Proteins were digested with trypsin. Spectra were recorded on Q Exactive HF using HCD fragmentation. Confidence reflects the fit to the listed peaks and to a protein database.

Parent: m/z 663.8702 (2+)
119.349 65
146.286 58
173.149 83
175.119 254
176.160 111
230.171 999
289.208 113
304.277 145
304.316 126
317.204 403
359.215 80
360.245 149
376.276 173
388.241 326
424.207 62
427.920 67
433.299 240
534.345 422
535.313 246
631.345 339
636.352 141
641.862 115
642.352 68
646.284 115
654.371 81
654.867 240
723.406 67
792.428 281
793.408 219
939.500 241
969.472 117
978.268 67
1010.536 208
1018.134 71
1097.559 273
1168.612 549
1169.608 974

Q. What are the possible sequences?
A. (tmt)-SAFEETGK(tmt)
Confidence: confident
Runners-up: none in contention

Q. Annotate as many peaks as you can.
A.
- 230.171: cleaved tag
- 289.208: a1
- 317.204: b1
- 360.245: a2
- 376.276: y1
- 388.241: b2
- 433.299: y2
- 534.345: y3
- 535.313: b3
- 654.867: precursor-H2O++
- 792.428: y5
- 939.500: y6
- 1010.536: y7

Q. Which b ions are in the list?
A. b1, b2 and b3.

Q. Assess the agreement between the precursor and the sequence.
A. Calculated m/z: 663.8689; error: +1.9 ppm.

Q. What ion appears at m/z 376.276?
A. m/z 376.276, ion y1, the last residue (K), charge 1+.

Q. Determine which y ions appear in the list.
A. y1, y2, y3, y5, y6 and y7.